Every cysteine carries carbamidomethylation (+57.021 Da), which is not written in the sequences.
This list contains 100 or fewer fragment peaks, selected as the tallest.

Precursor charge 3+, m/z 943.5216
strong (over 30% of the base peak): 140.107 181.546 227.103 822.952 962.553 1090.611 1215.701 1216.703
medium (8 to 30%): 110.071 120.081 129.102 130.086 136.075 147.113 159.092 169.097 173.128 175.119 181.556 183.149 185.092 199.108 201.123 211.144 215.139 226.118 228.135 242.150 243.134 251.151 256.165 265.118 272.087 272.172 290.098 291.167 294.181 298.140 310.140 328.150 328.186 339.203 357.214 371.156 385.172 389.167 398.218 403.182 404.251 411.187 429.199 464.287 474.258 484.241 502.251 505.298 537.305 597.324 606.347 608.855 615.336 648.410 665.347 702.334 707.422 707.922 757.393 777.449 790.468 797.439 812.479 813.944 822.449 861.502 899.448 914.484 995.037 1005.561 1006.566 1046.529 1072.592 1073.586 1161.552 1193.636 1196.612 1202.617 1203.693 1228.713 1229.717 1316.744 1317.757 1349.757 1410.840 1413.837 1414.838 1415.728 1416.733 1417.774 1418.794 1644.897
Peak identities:
y1	147.113
y3	291.167
y4	404.251
y5	505.298
y6	606.347
y7	790.468
y8	861.502
y9	962.553
y10	1090.611
y11	1203.693
y13	1413.837
y13++	707.422
b2	201.123
b4	403.182
b5	502.251
b6	615.336
b13	1415.728
y1-H2O	129.102
y1-NH3	130.086
y10-H2O	1072.592
y10-NH3	1073.586
y15-NH3++	813.944
b3-H2O	298.140
b4-H2O	385.172
b5-H2O	484.241
b6-H2O	597.324
a2	173.128
a5	474.258
internal SDS-H2O	272.087
internal SDS	290.098
internal TEP-H2O	310.140
internal TEP	328.150
internal LVD	328.186
internal DIK	357.214
internal SDSV	389.167
y13++ M+1	707.922
y13 M+1	1414.838
b13 M+1	1416.733
Peptide: ISDSVLVDIKDTEPLIQTAK(prop)TTLGSK
Est. probability: 90%
Other contenders: n/a
Modifications: propionylation on K20
Monoisotopic mass: 2827.5430 Da
Share of listed intensity explained: 38%
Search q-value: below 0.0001
Source protein: T-complex protein 1 subunit epsilon (CCT5, P48643)
Precursor neutral mass: 2827.543 Da
Order not fixed by the main ion series: I1-S2, D3-S4, V7-E13, P14-L15, G24-S25

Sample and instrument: Species in the dataset: Escherichia coli and Homo sapiens. The sample: strain: A549; material: cells; treatment: no fixation; dose: 1 mM labeling reagent; time: 30 min labeling; medium: Ham's F-12K with 10% FBS. Digestion protease: trypsin. Spectra from Orbitrap Eclipse, fragmentation method HCD.